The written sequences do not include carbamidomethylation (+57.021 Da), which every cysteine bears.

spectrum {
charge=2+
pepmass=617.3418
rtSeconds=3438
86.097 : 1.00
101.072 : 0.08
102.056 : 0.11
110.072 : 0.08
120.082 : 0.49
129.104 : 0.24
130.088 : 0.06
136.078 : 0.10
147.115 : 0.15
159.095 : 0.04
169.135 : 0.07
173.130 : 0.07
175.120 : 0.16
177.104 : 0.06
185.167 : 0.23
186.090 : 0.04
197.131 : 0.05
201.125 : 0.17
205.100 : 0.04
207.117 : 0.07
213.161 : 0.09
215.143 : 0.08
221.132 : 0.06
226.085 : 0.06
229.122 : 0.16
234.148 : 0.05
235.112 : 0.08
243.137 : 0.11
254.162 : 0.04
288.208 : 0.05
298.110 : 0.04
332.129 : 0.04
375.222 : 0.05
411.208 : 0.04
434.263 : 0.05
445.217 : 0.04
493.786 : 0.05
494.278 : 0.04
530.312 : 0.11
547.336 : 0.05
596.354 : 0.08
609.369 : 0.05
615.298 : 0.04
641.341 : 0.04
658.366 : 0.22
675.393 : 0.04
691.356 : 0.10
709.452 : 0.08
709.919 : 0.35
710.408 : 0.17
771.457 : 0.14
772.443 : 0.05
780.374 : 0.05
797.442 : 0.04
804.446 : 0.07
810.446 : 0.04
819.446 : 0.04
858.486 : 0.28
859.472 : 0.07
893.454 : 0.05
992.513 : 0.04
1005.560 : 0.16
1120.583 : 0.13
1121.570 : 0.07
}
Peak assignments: {"175.120": "y1 +R", "288.208": "y2 +L", "530.312": "y4 +NQ", "658.366": "y5 +Q", "771.457": "y6 +L", "858.486": "y7 +S", "1005.560": "y8 +F", "1120.583": "y9 +D", "229.122": "b2 +ID", "641.341": "y5-NH3", "494.278": "y8-H2O^2", "445.217": "b4-H2O", "201.125": "a2", "207.117": "int(FS-CO)", "235.112": "int(FS)", "86.097": "imm(L/I)", "101.072": "imm(Q)", "120.082": "imm(F)"}
Candidates, best first:
1. IDFSLQNQLR 0.99
PTMs: none | Molecular formula: C54H88N16O17 | Matched intensity: 49% | Backbone bonds with an ion: 8 of 9 | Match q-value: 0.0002 | Precursor neutral mass: 1232.669 Da | Order taken from the database: N7-Q8

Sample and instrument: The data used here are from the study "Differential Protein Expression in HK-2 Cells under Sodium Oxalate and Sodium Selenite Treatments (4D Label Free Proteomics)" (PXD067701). The sample was obtained from Homo sapiens. Experimental condition: strain: HK-2; material: cells. Digestion: trypsin. Instrument: Q Exactive, HCD.